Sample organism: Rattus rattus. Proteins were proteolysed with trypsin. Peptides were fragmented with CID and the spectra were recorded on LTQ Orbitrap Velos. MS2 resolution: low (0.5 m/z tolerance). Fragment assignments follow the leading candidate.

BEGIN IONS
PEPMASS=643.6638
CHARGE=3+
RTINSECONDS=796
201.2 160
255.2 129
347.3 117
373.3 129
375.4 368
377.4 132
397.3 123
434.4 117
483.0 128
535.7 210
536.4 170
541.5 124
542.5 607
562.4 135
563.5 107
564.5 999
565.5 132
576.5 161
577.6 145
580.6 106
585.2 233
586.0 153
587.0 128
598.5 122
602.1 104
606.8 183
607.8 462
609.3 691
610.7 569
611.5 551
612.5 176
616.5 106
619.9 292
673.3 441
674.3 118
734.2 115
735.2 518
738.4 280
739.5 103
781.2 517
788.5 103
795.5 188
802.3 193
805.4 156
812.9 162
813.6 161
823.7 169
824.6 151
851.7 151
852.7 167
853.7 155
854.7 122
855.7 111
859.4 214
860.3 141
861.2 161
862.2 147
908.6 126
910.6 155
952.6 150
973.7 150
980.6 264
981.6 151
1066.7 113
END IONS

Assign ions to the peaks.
[(373.3, "y3+"), (805.4, "y4+"), (973.7, "y6+"), (564.5, "y8++"), (735.2, "y11++"), (812.9, "y12++"), (542.5, "y12+++"), (673.3, "b5+"), (802.3, "b6+"), (859.4, "b7+"), (255.2, "y2-NH3+"), (788.5, "y4-NH3+"), (674.3, "b5+ isotope"), (860.3, "b7+ isotope")]

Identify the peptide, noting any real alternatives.
[Acetyl]-M[Oxidation]DRPDEGPPAK[iTRAQ8plex]TPR
Match confidence: 0.99

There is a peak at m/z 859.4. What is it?
m/z: 859.4 | Ion: b7+ | Description: the first 7 residues (MDRPDEG), charge 1+